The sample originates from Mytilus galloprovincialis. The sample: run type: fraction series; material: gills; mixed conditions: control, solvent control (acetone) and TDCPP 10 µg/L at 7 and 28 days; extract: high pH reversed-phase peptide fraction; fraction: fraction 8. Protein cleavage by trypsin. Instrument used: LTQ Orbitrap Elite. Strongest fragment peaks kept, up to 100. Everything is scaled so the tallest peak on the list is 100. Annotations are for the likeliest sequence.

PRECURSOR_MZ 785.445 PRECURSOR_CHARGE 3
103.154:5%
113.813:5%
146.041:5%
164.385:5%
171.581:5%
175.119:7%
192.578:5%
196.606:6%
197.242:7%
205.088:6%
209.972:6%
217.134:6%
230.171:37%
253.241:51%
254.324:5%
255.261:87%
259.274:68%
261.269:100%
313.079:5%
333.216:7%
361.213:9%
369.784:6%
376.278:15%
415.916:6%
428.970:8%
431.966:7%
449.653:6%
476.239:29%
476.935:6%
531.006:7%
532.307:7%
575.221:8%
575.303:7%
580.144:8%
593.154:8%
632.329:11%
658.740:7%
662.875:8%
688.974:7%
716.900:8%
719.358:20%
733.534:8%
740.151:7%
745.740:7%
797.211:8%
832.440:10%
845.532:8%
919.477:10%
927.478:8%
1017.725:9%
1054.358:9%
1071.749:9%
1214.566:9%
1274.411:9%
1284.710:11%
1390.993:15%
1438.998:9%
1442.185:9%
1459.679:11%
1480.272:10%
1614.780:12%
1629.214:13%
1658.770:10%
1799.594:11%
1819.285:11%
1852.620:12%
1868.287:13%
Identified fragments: cleaved tag at 230.17, b2 at 476.24, b5 at 719.36, y1 at 376.28, b4 at 632.33, b7 at 919.48, b6 at 832.44, b1 at 361.21, y2 at 733.53, b3 at 575.30, a1 at 333.22
Likeliest peptide: [TMT6plex]-MDVGSLSC[Carbamidomethyl]GPFQIK[TMT6plex]K[TMT6plex] (0.90)
Chemical formula: C96[13C]12H179N22[15N]3O28S2
Calculated monoisotopic mass: 2353.3106 Da
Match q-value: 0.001
Precursor neutral mass: 2353.313 Da
Order not fixed by the main ion series: C8-I13